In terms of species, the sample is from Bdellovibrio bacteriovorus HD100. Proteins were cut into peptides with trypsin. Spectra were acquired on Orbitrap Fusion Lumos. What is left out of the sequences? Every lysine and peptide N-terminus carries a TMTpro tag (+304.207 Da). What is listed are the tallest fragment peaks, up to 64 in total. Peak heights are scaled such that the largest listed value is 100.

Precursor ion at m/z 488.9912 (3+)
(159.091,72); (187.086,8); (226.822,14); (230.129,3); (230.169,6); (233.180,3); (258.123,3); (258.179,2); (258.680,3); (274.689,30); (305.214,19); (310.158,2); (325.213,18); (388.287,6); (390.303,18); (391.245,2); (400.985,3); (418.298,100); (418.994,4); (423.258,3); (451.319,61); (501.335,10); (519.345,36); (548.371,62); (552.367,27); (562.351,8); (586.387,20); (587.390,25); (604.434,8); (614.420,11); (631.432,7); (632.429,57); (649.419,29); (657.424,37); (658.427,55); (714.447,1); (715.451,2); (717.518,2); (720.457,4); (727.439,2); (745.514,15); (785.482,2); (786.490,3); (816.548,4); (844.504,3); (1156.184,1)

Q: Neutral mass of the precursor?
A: 1463.952 Da, calculated as (m/z − 1.00728) × 3.

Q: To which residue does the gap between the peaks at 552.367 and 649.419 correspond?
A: A difference of 97.052 is observed; it matches proline (P), residue mass 97.053.

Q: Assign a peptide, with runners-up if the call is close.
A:
- ITIIAPTK | 0.99

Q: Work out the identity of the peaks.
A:
m/z 418.298: b1
m/z 451.319: y1
m/z 632.429: b3
m/z 519.345: b2
m/z 649.419: y3
m/z 552.367: y2
m/z 305.214: cleaved tag
m/z 390.303: a1
m/z 325.213: y3²⁺
m/z 745.514: b4
m/z 614.420: b3-H2O
m/z 501.335: b2-H2O
m/z 604.434: a3
m/z 816.548: b5
m/z 720.457: y4
m/z 717.518: a4

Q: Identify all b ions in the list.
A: b1, b2, b3, b4 and b5.